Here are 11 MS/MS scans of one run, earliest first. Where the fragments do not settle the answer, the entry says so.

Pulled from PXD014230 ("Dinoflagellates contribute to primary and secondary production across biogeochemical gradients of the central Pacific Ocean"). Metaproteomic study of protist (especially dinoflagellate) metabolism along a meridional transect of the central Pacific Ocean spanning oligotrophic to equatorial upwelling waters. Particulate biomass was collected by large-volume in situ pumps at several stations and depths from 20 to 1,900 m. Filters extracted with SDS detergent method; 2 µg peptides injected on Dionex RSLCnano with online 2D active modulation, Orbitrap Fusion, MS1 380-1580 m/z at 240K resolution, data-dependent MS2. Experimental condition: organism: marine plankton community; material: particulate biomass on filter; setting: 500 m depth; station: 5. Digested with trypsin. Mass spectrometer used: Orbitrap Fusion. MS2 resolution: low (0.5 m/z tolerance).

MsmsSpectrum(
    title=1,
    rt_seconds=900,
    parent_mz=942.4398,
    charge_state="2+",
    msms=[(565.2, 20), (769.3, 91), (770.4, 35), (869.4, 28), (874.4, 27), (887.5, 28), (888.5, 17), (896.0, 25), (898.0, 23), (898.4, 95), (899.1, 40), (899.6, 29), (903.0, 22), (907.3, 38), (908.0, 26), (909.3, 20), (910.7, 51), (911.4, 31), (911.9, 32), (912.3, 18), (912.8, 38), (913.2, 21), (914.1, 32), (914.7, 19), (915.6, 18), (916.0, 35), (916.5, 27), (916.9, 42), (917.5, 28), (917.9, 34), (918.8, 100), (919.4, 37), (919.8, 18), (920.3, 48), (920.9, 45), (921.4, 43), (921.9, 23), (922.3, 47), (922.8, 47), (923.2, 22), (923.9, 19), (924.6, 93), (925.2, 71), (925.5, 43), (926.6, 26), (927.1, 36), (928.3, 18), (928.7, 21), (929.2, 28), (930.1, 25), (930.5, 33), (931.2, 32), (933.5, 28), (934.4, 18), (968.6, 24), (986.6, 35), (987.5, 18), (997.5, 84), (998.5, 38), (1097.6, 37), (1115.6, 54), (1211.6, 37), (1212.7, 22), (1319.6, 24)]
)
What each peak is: 898.4 (y7); 769.3 (y6); 997.5 (y8); 1115.6 (b10); 899.1 (y15(2+)); 998.5 (y8 iso1); 1097.6 (b10-H2O); 1211.6 (y10); 770.4 (y6 iso1); 986.6 (b9); 869.4 (b8-H2O); 933.5 (precursor-H2O(2+)); 887.5 (b8); 968.6 (b9-H2O); 1319.6 (b12); 1212.7 (y10 iso1); 565.2 (y4); 987.5 (b9 iso1); 888.5 (b8 iso1)
Possible identities:
#1 SLETELDVVEGM[Oxidation]QFDR [very likely]
Precursor mass error: +1.7 ppm
Stretches of unproven order: L2-L6, D7-V8, G11-M12, Q13-R16

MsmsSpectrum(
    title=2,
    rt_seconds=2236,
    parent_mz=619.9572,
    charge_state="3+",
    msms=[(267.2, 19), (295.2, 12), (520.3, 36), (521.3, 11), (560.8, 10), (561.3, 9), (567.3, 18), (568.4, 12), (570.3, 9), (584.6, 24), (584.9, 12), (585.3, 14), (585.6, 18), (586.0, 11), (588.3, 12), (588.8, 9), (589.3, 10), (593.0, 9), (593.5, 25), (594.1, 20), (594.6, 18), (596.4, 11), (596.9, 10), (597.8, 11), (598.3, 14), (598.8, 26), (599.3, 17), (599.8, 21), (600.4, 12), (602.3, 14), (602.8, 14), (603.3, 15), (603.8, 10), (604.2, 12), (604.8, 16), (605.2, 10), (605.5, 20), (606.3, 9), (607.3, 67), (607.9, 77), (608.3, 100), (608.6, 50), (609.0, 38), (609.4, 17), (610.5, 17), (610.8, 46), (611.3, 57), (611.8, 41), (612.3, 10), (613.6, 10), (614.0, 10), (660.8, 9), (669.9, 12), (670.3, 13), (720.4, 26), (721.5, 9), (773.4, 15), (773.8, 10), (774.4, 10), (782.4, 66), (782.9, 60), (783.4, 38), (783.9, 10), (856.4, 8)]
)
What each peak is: 607.3 (y5); 782.4 (y14(2+)); 520.3 (y4); 720.4 (y6); 267.2 (a2); 295.2 (b2); 669.9 (b12(2+)); 521.3 (y4 iso1); 721.5 (y6 iso1)
Possible identities:
#1 FFADKPDESTLSPEM[Oxidation]K [very likely]
Precursor mass error: -0.2 ppm
Stretches of unproven order: A3-T10, P13-K16

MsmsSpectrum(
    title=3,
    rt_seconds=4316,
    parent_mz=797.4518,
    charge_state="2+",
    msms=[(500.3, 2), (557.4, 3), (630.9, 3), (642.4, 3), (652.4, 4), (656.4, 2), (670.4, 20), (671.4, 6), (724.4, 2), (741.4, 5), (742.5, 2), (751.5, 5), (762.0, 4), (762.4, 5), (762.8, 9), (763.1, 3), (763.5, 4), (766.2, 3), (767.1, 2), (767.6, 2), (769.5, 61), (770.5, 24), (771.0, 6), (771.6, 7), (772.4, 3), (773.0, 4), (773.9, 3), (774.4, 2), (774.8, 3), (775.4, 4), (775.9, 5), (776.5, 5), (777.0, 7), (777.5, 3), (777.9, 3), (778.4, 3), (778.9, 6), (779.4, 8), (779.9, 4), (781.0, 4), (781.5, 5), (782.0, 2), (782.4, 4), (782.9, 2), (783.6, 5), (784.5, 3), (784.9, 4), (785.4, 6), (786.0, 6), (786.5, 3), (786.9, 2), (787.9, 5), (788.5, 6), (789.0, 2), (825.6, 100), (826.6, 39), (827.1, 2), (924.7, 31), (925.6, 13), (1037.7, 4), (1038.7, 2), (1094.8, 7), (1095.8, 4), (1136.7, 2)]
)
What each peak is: 825.6 (y9); 769.5 (b8); 826.6 (y9 iso1); 770.5 (b8 iso1); 1094.8 (y12); 751.5 (b8-H2O); 1095.8 (y12 iso1); 1136.7 (b13); 500.3 (b5); 656.4 (b7)
Possible identities:
#1 AAVEEGVLPGGGVALVR [likely]

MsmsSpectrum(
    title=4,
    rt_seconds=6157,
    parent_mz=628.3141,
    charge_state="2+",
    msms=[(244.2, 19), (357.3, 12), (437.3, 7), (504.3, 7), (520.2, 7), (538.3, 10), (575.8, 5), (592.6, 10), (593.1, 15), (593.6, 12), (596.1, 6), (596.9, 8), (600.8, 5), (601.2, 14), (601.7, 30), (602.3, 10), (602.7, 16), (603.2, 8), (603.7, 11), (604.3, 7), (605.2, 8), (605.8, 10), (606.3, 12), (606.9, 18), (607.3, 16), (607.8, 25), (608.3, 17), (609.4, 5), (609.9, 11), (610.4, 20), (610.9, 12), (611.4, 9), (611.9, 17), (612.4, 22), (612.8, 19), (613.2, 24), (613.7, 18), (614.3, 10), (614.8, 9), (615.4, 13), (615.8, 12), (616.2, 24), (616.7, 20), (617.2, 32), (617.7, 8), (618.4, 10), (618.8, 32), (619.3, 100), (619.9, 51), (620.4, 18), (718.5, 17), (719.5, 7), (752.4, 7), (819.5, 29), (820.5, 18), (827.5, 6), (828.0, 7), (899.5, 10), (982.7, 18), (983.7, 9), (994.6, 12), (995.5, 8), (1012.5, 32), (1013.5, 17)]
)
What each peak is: 618.8 (precursor-H2O(2+)); 1012.5 (b9); 819.5 (y7); 244.2 (y2); 982.7 (y8); 820.5 (y7 iso1); 718.5 (y6); 1013.5 (b9 iso1); 357.3 (y3); 994.6 (b9-H2O); 899.5 (b8); 538.3 (b5); 983.7 (y8 iso1); 995.5 (b9-H2O iso1); 752.4 (b7); 719.5 (y6 iso1); 504.3 (y4); 437.3 (b4); 520.2 (b5-H2O)
Possible identities:
#1 GSEYTVDFLPK [near certain]
Precursor mass error: +0.3 ppm
Stretches of unproven order: G1-E3, V6-D7, P10-K11

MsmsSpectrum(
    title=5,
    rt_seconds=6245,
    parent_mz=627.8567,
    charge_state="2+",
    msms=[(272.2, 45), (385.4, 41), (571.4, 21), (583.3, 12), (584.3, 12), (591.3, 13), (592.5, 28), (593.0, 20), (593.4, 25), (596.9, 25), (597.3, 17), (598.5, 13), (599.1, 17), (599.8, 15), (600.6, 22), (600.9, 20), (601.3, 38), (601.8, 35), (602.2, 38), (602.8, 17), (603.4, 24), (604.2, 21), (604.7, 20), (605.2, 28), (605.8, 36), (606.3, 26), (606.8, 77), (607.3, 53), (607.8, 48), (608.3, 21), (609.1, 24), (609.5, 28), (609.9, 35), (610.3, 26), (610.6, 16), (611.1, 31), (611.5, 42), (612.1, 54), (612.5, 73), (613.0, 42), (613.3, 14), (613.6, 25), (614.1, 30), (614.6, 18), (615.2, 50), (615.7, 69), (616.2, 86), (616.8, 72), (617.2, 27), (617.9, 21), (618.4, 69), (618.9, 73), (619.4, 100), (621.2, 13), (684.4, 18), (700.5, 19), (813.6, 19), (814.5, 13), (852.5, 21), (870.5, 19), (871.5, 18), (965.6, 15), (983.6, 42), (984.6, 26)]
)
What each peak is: 618.9 (precursor-H2O(2+)); 272.2 (y2 or a3); 983.6 (b10); 385.4 (y3); 984.6 (b10 iso1); 852.5 (b9-H2O); 571.4 (y5); 870.5 (b9); 700.5 (y6); 813.6 (y7); 684.4 (b7); 965.6 (b10-H2O)
Possible identities:
#1 EVAAALESVLPR [very likely]
Precursor mass error: +0.7 ppm
Stretches of unproven order: E1-A5, S8-V9, P11-R12

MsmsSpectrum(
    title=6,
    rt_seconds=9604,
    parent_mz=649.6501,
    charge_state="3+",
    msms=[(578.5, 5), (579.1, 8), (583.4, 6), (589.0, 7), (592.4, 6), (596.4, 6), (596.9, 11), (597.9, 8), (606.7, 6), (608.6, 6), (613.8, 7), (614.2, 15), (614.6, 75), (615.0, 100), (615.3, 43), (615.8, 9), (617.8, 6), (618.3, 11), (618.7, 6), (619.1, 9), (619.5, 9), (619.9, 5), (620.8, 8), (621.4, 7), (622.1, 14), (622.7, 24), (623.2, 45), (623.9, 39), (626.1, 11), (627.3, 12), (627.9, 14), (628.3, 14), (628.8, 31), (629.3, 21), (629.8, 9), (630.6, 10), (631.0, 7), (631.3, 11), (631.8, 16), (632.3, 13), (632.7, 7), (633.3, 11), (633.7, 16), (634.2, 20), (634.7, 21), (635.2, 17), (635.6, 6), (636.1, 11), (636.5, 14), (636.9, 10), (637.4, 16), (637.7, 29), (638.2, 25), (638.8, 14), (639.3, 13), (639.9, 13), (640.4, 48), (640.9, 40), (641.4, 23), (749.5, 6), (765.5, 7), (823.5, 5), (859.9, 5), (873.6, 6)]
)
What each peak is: none
Possible identities: not identified

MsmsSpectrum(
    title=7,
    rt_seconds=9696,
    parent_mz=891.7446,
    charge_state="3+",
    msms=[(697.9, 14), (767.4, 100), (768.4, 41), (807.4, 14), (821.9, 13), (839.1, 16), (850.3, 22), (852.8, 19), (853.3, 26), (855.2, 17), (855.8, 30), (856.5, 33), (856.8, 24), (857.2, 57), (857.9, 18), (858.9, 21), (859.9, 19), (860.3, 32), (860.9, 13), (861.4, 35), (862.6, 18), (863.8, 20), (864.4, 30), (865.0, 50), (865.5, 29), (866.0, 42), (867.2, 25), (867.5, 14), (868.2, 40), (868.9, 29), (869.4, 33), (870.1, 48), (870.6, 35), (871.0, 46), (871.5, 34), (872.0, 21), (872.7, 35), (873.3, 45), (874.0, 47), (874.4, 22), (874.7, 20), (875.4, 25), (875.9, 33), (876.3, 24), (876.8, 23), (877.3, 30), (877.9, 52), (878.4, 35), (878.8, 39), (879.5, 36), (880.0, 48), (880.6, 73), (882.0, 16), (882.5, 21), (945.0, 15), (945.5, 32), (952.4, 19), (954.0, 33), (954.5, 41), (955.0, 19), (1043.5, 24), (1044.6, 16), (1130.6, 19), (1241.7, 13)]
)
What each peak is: 767.4 (y7); 873.3 (y16(2+)); 768.4 (y7 iso1); 954.0 (b17(2+)); 1043.5 (y9); 1130.6 (y10); 1044.6 (y9 iso1); 1241.7 (b11)
Possible identities:
#1 AYHEQLSVAEITNSSFEPASM[Oxidation]M[Oxidation]AK [toss-up]

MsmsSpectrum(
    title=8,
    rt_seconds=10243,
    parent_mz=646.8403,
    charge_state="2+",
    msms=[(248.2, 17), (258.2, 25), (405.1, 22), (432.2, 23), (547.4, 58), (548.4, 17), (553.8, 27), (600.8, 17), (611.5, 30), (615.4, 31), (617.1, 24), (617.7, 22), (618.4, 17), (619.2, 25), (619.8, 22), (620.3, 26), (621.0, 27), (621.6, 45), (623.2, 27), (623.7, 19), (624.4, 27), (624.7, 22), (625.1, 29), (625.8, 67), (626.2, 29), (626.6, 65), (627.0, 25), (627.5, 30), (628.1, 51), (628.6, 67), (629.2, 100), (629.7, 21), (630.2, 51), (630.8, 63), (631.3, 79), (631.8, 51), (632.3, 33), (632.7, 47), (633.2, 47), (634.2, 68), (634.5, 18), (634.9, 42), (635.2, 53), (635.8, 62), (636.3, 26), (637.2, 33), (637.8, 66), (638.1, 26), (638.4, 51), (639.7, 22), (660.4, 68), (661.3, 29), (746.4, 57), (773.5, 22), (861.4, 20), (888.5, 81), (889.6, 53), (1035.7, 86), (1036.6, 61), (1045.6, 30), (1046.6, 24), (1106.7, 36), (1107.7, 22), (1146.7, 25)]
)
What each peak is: 1035.7 (y9); 888.5 (y8); 660.4 (y6); 637.8 (precursor-H2O(2+)); 1036.6 (y9 iso1); 547.4 (y5); 746.4 (b7); 889.6 (y8 iso1); 633.2 (b6); 1106.7 (y10); 1045.6 (b10); 661.3 (y6 iso1); 553.8 (y10(2+)); 1146.7 (b11); 258.2 (b3); 1046.6 (b10 iso1); 432.2 (y4); 1107.7 (y10 iso1); 405.1 (b4); 773.5 (y7); 861.4 (b8); 248.2 (y2); 548.4 (y5 iso1)
Possible identities:
#1 DAAFDLLDAITK [near certain]
Precursor mass error: +0.0 ppm
Stretches of unproven order: D1-A2, A9-I10

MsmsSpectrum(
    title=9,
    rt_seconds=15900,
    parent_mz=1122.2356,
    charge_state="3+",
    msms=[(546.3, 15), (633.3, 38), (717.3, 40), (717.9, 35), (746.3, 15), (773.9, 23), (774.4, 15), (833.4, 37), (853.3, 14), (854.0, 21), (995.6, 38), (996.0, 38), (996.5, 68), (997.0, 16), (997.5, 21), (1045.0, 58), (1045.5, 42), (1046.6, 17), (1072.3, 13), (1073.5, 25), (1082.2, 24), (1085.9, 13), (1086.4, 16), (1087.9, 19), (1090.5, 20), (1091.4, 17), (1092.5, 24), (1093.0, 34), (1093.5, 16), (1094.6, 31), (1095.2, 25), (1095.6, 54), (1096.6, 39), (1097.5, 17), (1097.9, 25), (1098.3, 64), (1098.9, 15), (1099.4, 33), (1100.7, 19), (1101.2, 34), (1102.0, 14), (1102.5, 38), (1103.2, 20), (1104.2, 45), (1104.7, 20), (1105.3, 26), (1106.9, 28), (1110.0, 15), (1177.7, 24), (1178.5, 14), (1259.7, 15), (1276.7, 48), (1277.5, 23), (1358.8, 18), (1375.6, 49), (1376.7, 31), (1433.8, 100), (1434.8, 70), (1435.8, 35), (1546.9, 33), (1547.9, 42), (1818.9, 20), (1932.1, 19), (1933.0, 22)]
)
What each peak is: 1433.8 (y12); 1434.8 (y12 iso1); 996.5 (y8); 1045.0 (y18(2+)); 1095.6 (y9); 1375.6 (b13); 1276.7 (b12); 717.3 (y12(2+)); 1096.6 (y9 iso1); 633.3 (y5); 995.6 (y17(2+)); 833.4 (y7); 1546.9 (y13); 1094.6 (y19(2+)); 1376.7 (b13 iso1); 1177.7 (b11); 1277.5 (b12 iso1); 773.9 (y13(2+)); 1933.0 (b18 iso1); 1818.9 (b17); 1932.1 (b18); 546.3 (y4); 746.3 (y6); 1259.7 (b12-NH3); 1178.5 (b11 iso1); 853.3 (b16(2+))
Possible identities:
#1 LANYSDELAEAVVSNEILPQLVYSLSEQNR [very likely]
Precursor mass error: +0.5 ppm
Stretches of unproven order: L1-A11, S14-E16, P19-L21, E27-R30

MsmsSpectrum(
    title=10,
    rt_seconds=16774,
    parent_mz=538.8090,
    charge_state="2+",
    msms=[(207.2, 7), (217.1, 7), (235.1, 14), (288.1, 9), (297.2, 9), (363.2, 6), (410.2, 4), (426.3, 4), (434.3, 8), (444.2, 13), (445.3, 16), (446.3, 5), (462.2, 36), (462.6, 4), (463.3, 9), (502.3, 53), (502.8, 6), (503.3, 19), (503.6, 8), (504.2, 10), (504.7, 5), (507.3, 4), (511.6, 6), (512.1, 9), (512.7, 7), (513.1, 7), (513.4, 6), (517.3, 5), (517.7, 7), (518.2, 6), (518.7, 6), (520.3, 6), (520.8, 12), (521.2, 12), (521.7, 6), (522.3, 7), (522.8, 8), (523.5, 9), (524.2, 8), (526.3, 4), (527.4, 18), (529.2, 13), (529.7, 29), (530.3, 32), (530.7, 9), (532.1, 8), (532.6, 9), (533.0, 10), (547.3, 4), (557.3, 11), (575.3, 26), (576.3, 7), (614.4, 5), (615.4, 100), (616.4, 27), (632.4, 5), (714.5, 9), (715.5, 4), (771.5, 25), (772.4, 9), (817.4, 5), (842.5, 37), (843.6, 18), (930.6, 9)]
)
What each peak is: 615.4 (y6); 502.3 (y5); 842.5 (y8); 462.2 (b4); 530.3 (precursor-H2O(2+)); 616.4 (y6 iso1); 575.3 (b5); 771.5 (b7-NH3); 843.6 (y8 iso1); 445.3 (b4-NH3); 235.1 (b2); 444.2 (b4-H2O); 557.3 (b5-H2O); 714.5 (y7); 930.6 (b9); 772.4 (b7-NH3 iso1); 434.3 (a4); 207.2 (a2); 217.1 (b2-H2O); 576.3 (b5 iso1); 363.2 (b3); 446.3 (b4-NH3 iso1); 715.5 (y7 iso1); 547.3 (a5)
Possible identities:
#1 FSQVLNVAAK [very likely]
Precursor mass error: +0.8 ppm
Stretches of unproven order: F1-S2, N6-A9

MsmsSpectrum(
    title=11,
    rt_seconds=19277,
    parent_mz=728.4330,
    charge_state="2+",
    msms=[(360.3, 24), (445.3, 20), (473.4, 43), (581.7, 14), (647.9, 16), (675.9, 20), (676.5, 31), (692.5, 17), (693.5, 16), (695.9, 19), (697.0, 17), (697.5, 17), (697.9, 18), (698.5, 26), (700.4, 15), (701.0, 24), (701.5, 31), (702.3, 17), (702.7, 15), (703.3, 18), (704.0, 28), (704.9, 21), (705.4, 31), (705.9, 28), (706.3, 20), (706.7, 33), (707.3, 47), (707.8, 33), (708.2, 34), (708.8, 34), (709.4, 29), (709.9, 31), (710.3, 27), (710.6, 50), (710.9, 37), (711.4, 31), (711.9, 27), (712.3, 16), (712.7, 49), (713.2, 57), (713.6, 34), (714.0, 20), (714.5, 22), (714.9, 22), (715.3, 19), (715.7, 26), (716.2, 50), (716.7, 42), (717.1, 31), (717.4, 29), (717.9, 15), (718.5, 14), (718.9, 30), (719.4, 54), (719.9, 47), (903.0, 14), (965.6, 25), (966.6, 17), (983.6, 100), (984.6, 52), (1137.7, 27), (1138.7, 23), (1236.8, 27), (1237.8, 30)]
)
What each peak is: 983.6 (y10); 719.4 (precursor-H2O(2+)); 984.6 (y10 iso1); 473.4 (b4); 1137.7 (b10); 1236.8 (b11); 965.6 (y10-H2O); 360.3 (b3); 1138.7 (b10 iso1); 445.3 (a4); 966.6 (y10-H2O iso1)
Possible identities:
#1 LVFIPINNIIVGGS [very likely]
Precursor mass error: +1.2 ppm
Stretches of unproven order: L1-F3, P5-I10, G12-S14